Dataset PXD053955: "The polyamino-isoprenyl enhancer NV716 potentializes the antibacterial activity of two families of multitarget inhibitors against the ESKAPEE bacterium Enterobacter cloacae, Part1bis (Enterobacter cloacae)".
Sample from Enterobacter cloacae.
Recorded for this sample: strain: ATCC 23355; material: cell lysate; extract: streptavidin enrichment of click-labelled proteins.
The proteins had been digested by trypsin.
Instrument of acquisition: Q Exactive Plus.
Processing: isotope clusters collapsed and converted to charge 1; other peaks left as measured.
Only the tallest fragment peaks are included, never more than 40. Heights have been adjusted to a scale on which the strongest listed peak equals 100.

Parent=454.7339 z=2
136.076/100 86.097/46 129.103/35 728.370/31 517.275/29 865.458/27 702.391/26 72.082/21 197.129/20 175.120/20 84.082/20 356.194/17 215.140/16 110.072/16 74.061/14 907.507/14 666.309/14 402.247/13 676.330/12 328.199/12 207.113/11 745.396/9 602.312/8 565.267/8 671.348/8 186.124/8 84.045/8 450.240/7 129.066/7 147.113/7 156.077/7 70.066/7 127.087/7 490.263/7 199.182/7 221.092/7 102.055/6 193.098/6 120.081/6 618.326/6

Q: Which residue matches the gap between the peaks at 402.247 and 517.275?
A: The gap is 115.028, which matches aspartate (D), residue mass 115.027.

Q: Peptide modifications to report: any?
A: Yes, report carbamylation on K3.

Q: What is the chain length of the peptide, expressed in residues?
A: Length: 7 residues.

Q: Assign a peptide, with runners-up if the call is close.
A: {"YGK(carb)DQVR": 0.90}

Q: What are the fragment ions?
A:
175.120	y1
402.247	y3
517.275	y4
745.396	y6
221.092	b2
671.348	y5-NH3
728.370	y6-NH3
193.098	a2
72.082	V immonium
84.045	Q-NH3 immonium
136.076	Y immonium

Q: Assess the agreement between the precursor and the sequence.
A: The error is +2.3 ppm relative to the theoretical m/z of 454.7329.

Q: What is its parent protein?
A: 1-acyl-sn-glycerol-3-phosphate acyltransferase (plsC, A0A7H8UCW9), residues 209 to 215 (not unique: other genes encoding it, 6).